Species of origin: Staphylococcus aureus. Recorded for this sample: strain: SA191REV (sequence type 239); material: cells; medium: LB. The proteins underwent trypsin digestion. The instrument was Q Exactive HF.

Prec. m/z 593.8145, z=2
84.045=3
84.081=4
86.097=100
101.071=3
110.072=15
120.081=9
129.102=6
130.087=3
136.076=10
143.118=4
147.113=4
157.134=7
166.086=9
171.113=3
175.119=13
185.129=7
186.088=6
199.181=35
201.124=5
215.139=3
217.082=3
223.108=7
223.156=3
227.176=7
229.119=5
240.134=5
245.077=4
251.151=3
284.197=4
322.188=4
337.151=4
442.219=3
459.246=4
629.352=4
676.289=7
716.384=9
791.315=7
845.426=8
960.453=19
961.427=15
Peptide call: IIDESGLHFR
P(correct): 50%
Alternatives: LIDESGLHFR 50%
The sequence fits with Ile and with Leu.
Ion assignments for the leading candidate:
84.045=3 (imm E-H2O)
84.081=4 (none)
86.097=100 (imm L/I)
101.071=3 (none)
110.072=15 (imm H)
120.081=9 (imm F)
129.102=6 (none)
130.087=3 (none)
136.076=10 (none)
143.118=4 (int(GL-CO))
147.113=4 (none)
157.134=7 (none)
166.086=9 (none)
171.113=3 (int(GL))
175.119=13 (y1)
185.129=7 (none)
186.088=6 (none)
199.181=35 (a2)
201.124=5 (int(ID-CO))
215.139=3 (none)
217.082=3 (int(ES))
223.108=7 (none)
223.156=3 (int(LH-CO))
227.176=7 (b2)
229.119=5 (int(ID))
240.134=5 (none)
245.077=4 (int(DE))
251.151=3 (int(LH))
284.197=4 (none)
322.188=4 (y2)
337.151=4 (none)
442.219=3 (y3-NH3)
459.246=4 (y3)
629.352=4 (y5)
676.289=7 (none)
716.384=9 (y6)
791.315=7 (none)
845.426=8 (y7)
960.453=19 (y8)
961.427=15 (none)